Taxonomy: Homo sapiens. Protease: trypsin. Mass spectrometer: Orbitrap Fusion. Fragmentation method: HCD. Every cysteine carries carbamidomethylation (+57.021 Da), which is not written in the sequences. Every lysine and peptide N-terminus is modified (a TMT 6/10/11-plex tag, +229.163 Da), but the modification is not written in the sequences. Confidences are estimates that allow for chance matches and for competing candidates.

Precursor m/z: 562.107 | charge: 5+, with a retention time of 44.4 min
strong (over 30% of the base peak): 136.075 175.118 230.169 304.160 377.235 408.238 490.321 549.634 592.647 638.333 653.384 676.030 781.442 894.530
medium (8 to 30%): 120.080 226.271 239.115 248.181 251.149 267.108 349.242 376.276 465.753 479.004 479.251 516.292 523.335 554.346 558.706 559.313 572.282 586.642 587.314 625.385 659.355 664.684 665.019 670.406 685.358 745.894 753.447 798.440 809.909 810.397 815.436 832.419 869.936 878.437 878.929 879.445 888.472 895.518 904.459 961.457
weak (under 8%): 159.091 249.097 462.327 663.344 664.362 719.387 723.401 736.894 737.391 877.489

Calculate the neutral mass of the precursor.
2805.499 Da, which is the difference m/z − 1.00728 multiplied by 5.

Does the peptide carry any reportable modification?
No modifications to list.

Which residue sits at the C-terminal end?
Arginine (R).

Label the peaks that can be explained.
{"y1": 175.118, "y2": 304.160, "y6(2+)": 408.238, "y7(2+)": 465.753, "y11(3+)": 549.634, "y12(2+)": 888.472, "y12(3+)": 592.647, "y13(3+)": 638.333, "y14(3+)": 676.030, "b1": 377.235, "b2": 490.321, "b3": 653.384, "b4": 781.442, "b5": 894.530, "b6(2+)": 516.292, "b12(3+)": 664.684, "y4-NH3": 572.282, "y5-NH3": 685.358, "y6-NH3": 798.440, "y11-NH3(2+)": 815.436, "a1": 349.242, "a2": 462.327, "a3": 625.385, "a4": 753.447, "prec-NH3(5+)": 558.706, "int. HE-CO": 239.115, "int. HE-H2O": 249.097, "int. LH": 251.149, "int. HE": 267.108, "imm F": 120.080, "imm Y": 136.075, "intact tag": 230.169, "b12(3+) isotope": 665.019}

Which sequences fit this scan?
- FLYQLHETEKEDLIREER (0.99)

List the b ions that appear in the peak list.
b1, b2, b3, b4, b5, b6 and b12.

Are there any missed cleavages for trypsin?
No cut occurred after K10 and R15, so the count is 2.

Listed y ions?
y1, y2, y6, y7, y11, y12, y13 and y14.

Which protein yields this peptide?
U5 small nuclear ribonucleoprotein 200 kDa helicase (SNRNP200, O75643), residues 359 to 376.